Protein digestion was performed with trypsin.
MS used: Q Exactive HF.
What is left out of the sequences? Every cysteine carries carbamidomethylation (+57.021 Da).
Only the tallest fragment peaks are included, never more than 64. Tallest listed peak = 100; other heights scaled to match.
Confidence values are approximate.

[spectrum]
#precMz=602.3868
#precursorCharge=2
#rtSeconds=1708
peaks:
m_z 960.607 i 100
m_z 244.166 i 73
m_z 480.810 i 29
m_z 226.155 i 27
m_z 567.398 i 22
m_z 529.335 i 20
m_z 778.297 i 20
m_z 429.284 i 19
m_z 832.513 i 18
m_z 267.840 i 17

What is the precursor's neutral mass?
Subtract 1.00728 from the m/z and multiply the result by 2: 1202.759 Da.

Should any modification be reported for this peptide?
Modifications to report: none.

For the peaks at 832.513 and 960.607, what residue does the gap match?
A gap of 128.094 fits lysine (K), residue mass 128.095.

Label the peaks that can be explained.
m/z 244.166: y2 +PK
m/z 429.284: y4 +GK
m/z 567.398: b5
m/z 832.513: b8 +HAG
m/z 960.607: b9 +K
m/z 480.810: b9^2+
m/z 529.335: b10^2+ +P
m/z 226.155: y2-H2O

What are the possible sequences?
RLIAIHAGKPK, almost certain